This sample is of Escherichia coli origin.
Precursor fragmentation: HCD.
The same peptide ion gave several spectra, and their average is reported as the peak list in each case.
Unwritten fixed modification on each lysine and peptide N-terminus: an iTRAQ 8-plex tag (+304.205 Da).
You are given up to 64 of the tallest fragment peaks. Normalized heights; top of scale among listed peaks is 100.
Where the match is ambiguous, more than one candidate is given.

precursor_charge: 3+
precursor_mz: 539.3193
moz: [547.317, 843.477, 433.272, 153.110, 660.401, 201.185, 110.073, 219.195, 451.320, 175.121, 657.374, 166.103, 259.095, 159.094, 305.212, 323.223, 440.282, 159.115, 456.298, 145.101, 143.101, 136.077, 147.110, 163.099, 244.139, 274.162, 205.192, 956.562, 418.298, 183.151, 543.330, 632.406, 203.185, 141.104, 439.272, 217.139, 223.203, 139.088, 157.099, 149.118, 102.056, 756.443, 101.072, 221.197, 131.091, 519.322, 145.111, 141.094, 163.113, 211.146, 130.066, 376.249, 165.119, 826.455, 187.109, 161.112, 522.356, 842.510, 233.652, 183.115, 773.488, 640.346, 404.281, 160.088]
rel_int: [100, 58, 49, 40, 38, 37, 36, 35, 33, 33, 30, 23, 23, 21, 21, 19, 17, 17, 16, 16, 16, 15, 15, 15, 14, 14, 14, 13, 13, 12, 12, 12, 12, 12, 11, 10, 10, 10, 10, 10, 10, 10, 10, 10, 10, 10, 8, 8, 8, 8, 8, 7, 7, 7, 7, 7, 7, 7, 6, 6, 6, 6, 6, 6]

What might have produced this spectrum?
QNLISVNSPIAR (confidence 99%)

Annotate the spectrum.
b2 547.32 | y8 843.48 | b1 433.27 | b3 660.40 | y1 175.12 | y6 657.37 | whole tag 305.21 | y4 456.30 | y9 956.56 | y5 543.33 | a3 632.41 | y4-NH3 439.27 | y7 756.44 | immonium Q 101.07 | a2 519.32 | y8-NH3 826.46 | b5-H2O 842.51 | b4 773.49 | y6-NH3 640.35